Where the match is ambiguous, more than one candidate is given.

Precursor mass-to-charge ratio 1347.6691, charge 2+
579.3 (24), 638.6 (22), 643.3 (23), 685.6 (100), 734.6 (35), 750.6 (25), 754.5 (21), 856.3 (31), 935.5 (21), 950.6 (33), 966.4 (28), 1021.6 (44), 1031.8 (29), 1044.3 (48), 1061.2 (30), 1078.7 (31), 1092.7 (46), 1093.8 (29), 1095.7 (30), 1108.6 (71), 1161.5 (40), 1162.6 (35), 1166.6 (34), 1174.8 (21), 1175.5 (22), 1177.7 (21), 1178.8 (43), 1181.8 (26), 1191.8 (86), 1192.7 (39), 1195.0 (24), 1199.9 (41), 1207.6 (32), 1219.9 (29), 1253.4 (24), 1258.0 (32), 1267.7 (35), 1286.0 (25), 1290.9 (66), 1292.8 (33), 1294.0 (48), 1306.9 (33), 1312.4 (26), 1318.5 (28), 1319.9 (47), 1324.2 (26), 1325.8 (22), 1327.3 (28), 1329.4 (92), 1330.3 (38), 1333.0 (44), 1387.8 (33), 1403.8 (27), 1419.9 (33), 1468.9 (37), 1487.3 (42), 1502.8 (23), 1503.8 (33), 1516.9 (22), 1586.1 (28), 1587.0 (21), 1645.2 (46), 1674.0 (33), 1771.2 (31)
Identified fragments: y7 = 734.6; y9 +TD = 950.6; y10 +A = 1021.6; y11 +A = 1092.7; y12 +V = 1191.8; y13 +V = 1290.9; y15 +IL = 1516.9; y17 +GA = 1645.2; b12 = 1177.7; b14 +IL = 1403.8; b15 +V = 1502.8; y12-NH3 = 1174.8; a11 = 1078.7; y11 13C = 1093.8; y12 13C = 1192.7
Rank 1: NMITGAAQM(ox)DGAILVVAATDGVMAQTK isolated at M+1
Assignment confidence: 0.50
Could also be: NM(ox)ITGAAQMDGAILVVAATDGVMAQTK isolated at M+1 (0.35); something else (0.15)
Positional isomers that this scan does not fully resolve.
Measured neutral mass: 2693.324 Da (M+1 peak)

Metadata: Digestion enzyme: trypsin. Precursor fragmentation: CID. Fragment tolerance: 0.5 m/z.